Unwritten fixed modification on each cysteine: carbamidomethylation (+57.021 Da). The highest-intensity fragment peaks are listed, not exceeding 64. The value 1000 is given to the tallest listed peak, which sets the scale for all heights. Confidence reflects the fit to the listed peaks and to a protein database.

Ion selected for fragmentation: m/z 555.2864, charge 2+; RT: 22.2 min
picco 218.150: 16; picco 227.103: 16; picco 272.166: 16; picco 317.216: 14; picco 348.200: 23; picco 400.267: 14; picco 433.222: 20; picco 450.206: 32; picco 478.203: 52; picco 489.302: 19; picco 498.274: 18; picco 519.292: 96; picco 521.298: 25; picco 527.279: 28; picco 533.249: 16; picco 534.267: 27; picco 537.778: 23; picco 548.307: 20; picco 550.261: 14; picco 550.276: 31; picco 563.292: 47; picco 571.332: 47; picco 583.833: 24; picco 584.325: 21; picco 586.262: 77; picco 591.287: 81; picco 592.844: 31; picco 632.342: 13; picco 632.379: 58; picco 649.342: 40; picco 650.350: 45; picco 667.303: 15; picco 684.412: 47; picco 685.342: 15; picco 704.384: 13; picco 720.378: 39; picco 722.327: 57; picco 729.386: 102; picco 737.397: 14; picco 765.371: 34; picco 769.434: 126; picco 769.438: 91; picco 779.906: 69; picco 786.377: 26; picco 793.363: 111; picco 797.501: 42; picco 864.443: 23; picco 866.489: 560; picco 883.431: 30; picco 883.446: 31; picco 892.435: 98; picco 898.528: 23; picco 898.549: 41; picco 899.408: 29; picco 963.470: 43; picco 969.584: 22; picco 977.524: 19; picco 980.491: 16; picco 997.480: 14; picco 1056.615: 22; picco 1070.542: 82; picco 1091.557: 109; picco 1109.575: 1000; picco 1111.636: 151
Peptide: GGEPHIMAVAK
Certainty: 99%
Monoisotopic mass: 1108.5699 Da
Explained intensity: 61%
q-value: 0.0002
Termini: one end was not made by the enzyme
Order taken from the database: none
Peaks accounted for: 218.15 y2; 317.22 y3; 348.20 internal PHI; 450.21 a5; 478.20 b5; 498.27 y9^2; 519.29 y5; 550.28 internal PHIMA; 563.29 a6; 591.29 b6; 632.38 y6; 722.33 b7; 765.37 a8; 769.44 y7; 793.36 b8; 864.44 a9; 866.49 y8; 892.44 b9; 963.47 b10; 977.52 y9-H2O; 1109.58 precursor

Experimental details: Sample species: Caulobacter vibrioides NA1000. Recorded for this sample: strain: NA1000; medium: PYE. Digestion enzyme: trypsin. Note that the instrument was timsTOF Pro.